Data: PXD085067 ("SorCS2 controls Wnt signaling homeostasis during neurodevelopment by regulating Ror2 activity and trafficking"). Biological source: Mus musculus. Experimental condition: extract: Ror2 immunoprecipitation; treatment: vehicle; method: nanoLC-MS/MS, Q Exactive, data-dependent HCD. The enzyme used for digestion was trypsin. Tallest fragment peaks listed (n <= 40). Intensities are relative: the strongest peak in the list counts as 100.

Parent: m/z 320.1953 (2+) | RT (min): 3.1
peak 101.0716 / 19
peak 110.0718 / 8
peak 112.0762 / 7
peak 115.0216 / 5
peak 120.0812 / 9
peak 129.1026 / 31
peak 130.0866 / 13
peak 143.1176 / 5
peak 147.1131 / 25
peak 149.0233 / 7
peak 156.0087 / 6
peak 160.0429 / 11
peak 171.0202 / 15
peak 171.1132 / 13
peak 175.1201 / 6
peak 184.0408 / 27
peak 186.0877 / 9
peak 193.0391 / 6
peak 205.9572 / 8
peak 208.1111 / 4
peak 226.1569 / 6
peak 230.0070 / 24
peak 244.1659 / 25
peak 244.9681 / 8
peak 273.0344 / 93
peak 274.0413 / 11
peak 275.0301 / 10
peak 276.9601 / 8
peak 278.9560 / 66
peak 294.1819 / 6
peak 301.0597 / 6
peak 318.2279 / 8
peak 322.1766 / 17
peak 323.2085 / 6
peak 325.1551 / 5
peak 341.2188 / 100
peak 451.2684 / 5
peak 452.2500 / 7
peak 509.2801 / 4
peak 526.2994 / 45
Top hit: AGLGPPK [0.75]
Peak labels:
101.0716 → a2
129.1026 → y1-H2O
130.0866 → y1-NH3
147.1131 → y1
226.1569 → y2-H2O
244.1659 → y2
323.2085 → y3-H2O
341.2188 → y3